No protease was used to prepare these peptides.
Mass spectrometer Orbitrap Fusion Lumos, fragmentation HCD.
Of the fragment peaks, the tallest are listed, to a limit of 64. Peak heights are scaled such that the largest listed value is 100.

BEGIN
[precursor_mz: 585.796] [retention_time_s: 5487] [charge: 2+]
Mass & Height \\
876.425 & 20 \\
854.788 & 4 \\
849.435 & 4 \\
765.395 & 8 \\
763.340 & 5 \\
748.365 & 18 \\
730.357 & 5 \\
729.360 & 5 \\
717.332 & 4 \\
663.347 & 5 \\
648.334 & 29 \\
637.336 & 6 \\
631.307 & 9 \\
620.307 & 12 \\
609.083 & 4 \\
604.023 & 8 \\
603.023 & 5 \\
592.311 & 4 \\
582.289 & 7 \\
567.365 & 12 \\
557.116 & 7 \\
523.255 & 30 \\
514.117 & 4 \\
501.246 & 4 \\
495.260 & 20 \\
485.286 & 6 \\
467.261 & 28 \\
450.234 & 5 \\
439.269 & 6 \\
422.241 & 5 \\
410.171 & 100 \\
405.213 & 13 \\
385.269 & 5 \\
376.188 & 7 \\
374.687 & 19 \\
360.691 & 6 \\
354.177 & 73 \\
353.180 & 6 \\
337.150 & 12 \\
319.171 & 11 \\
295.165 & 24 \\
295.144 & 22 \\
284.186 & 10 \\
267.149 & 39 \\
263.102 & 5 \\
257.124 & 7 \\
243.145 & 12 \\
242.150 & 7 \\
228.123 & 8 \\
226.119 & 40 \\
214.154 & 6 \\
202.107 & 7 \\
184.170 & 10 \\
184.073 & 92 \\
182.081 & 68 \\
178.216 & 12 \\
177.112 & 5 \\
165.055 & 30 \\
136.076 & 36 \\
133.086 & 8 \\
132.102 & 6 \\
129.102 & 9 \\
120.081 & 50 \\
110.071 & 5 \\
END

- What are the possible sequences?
  FFDLPQQLY
Conf.: 99%
Also possible: nothing close

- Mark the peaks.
  120.081: immonium F, 136.076: immonium Y, 182.081: y1+, 214.154: QL-CO internal, 226.119: PQ internal, 242.150: QL internal, 257.124: QQ internal, 263.102: FD internal, 267.149: a2+, 295.144: b2+, 295.165: y2+, 354.177: PQQ internal, 376.188: FDL internal, 405.213: y3-H2O+, 410.171: b3+, 467.261: LPQQ internal, 495.260: a4+, 523.255: b4+, 592.311: a5+, 620.307: b5+, 631.307: y5-NH3+, 648.334: y5+, 730.357: b6-H2O+, 748.365: b6+, 876.425: b7+

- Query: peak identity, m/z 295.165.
  The identity of the m/z 295.165 peak is y2+: the last 2 residues (LY), charge 1+.

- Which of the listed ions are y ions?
  y1, y2 and y5.

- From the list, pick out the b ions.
  b2, b3, b4, b5, b6 and b7.

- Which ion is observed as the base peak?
  m/z 410.171, ion b3+, the first 3 residues (FFD), charge 1+.